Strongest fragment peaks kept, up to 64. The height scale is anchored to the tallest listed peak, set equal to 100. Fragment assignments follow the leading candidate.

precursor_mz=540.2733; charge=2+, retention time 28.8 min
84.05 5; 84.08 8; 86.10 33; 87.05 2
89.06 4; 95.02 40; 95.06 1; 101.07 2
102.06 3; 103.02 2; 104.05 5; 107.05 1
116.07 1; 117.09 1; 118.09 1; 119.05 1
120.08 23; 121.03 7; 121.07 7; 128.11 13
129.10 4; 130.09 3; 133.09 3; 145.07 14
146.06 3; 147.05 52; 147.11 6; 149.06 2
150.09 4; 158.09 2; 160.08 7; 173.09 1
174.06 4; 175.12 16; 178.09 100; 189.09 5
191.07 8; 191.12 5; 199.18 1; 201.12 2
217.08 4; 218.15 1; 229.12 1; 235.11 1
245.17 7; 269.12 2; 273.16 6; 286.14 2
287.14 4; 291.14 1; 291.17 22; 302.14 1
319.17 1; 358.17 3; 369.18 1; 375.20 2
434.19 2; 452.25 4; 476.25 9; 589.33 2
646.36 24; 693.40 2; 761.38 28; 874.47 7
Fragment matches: 175.12 [y1 +R], 375.20 [y3 +AE], 476.25 [y4 +T], 589.33 [y5 +L], 646.36 [y6 +G], 761.38 [y7 +D], 874.47 [y8 +L], 319.17 [b2 +(+42.01)-YL], 434.19 [b3 +D], 158.09 [y1-NH3], 287.14 [y2-NH3], 358.17 [y3-NH3], 178.09 [a1], 291.17 [a2], 173.09 [internal TA], 201.12 [internal LD-CO], 229.12 [internal LD], 286.14 [internal LDG], 302.14 [internal TAE], 84.05 [immonium E-H2O], 86.10 [immonium L/I], 102.06 [immonium E]
Assignment: (+42.01)-YLDGLTAER - 0.90
Modified residues: acetylation on the N-terminus
Calculated monoisotopic mass: 1078.5295 Da
Precursor mass error: +2.4 ppm
Intensity explained: 50%
Source protein: Keratin, type II cytoskeletal 2 epidermal (KRT2, P35908)
Location: 239-247
Taxon: Homo sapiens
Neutral mass: 1078.532 Da
Residues whose order the peaks leave open: A7-E8

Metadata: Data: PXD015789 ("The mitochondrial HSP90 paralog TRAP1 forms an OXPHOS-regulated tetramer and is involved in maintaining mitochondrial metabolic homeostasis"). The sample derives from Homo sapiens. Proteins were digested with trypsin. The mass spectrometer used was Q Exactive, with HCD as the fragmentation method.